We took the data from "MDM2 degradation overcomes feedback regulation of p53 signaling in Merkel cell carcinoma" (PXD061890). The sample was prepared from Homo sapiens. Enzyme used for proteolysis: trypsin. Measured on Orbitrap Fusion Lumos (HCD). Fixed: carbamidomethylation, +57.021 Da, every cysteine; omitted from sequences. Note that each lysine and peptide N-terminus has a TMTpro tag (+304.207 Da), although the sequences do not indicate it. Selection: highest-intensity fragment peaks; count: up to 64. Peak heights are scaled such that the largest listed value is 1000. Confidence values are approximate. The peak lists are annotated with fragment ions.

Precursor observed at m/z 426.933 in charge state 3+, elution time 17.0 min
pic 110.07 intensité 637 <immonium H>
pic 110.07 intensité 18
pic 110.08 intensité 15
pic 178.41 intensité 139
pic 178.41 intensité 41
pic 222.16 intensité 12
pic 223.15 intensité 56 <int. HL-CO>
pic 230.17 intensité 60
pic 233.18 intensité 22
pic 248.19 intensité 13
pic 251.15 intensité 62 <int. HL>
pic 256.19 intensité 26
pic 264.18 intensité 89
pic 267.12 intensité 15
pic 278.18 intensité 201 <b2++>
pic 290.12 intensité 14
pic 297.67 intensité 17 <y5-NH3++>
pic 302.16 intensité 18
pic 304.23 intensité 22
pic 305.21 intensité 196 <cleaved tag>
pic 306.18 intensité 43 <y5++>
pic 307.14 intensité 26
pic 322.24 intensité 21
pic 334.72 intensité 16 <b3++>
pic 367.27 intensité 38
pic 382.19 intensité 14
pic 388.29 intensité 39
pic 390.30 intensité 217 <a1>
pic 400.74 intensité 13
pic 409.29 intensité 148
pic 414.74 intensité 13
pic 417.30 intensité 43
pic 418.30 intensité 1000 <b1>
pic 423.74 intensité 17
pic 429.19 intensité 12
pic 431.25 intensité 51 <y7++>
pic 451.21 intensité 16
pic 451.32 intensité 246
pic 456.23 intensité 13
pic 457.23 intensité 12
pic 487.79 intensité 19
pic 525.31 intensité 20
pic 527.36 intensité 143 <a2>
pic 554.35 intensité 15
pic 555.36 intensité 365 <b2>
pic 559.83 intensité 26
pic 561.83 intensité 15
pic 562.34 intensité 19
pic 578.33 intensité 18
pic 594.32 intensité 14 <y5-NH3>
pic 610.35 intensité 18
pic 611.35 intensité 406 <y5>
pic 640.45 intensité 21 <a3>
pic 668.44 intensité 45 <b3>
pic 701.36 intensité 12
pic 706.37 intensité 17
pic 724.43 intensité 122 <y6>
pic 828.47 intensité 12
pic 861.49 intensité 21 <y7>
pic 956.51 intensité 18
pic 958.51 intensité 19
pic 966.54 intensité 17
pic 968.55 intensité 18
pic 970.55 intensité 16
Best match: IHLLEPPR [65%]
Observed mass: 1277.777 Da